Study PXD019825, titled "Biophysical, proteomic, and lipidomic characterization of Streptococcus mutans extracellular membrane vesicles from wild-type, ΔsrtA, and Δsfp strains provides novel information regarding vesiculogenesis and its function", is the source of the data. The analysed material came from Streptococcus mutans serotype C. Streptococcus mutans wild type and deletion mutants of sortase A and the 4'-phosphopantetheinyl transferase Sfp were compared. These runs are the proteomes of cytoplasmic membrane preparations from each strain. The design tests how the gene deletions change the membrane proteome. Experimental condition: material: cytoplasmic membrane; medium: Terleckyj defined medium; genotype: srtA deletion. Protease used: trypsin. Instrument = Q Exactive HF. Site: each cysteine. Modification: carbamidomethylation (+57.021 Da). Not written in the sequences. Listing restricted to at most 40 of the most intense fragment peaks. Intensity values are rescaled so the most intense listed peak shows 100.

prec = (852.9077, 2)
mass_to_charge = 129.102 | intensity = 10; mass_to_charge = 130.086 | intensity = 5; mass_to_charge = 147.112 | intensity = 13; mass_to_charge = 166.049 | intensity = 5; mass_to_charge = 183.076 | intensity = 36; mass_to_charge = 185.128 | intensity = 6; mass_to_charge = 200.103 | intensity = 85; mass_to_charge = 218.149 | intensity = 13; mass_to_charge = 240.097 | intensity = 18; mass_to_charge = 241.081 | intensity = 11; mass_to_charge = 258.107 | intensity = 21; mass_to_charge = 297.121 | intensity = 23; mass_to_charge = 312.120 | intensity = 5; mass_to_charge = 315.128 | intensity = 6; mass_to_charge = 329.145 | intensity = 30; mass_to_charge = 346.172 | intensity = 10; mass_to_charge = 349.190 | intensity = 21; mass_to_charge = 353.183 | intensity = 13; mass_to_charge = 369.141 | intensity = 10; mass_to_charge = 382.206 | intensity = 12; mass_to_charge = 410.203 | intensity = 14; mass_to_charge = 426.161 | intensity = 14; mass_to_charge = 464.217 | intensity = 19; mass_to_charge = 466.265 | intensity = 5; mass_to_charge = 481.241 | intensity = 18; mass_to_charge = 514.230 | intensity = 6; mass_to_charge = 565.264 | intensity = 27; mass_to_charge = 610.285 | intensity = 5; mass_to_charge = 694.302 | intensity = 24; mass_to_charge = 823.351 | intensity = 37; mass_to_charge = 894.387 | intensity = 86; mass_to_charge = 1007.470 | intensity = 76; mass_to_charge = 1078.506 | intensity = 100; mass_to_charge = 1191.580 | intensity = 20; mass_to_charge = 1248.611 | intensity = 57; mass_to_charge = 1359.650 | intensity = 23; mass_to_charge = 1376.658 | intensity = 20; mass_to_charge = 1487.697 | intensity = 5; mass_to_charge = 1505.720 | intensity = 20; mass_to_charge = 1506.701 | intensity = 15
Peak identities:
* 147.112 = y1+
* 218.149 = y2+
* 349.190 = y3+
* 464.217 = y4+
* 565.264 = y5+
* 694.302 = y6+
* 823.351 = y7+
* 894.387 = y8+
* 1007.470 = y9+
* 1078.506 = y10+
* 1191.580 = y11+
* 1248.611 = y12+
* 1376.658 = y13+
* 1505.720 = y14+
* 200.103 = b2+
* 329.145 = b3+
* 514.230 = b5+
* 129.102 = y1-H2O+
* 130.086 = y1-NH3+
* 1359.650 = y13-NH3+
* 183.076 = b2-NH3+
* 312.120 = b3-NH3+
* 610.285 = b6-NH3+
* 185.128 = LA internal
* 240.097 = QE-H2O internal
* 258.107 = QE internal
* 297.121 = EQG-H2O internal
* 315.128 = EQG internal
Candidate peptides: {"AQEQGLALAEETDMAK": "firm, 99%"}
Modifications: none
Molecular formula: C70H117N19O28S
Calculated monoisotopic mass: 1703.8036 Da
Matched intensity: 86%
Protein match: Malolactic enzyme (IGS65_008360, A0AAX1K1Q5)
Protein positions: 514-529
Species: Streptococcus mutans
Order not fixed by the main ion series: A1-Q2